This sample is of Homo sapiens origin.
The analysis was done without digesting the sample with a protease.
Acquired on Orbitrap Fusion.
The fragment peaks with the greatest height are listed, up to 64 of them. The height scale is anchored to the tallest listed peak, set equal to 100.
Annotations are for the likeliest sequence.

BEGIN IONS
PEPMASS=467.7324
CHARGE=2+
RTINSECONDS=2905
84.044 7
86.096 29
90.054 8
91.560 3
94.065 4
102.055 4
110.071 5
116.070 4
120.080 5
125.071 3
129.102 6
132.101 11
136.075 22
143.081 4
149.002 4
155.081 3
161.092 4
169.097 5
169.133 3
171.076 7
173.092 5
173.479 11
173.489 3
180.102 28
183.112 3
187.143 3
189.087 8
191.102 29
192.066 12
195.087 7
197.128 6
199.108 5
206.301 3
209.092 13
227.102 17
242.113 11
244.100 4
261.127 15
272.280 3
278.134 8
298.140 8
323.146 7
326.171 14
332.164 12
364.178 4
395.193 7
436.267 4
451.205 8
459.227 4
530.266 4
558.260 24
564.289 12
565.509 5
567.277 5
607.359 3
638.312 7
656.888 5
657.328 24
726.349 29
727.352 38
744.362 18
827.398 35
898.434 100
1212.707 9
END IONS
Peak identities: y1 +A 90.054; y2 +T 191.102; y3 +S 278.134; b2 +LM(+15.99) 261.127; b3 +A 332.164; b5 +PE 558.260; b6 +V 657.328; b7 +S 744.362; y2-H2O 173.092; b2-CH4SO 197.128; b7-H2O 726.349; b8-H2O 827.398; a5 530.266; internal-APE 298.140; internal-PEV 326.171; immonium E-H2O 84.044; immonium L/I 86.096; immonium E 102.055
Putative peptide: LM(+15.99)APEVSTA (confident, 99%)
Modified residues: oxidation on M2 | Elemental formula: C39H67N9O15S | Source protein: Serine/threonine-protein kinase PINK1, mitochondrial (PINK1, Q9BXM7) | Position in protein: 413-421 | Taxon: Homo sapiens | Neutral mass: 933.450 Da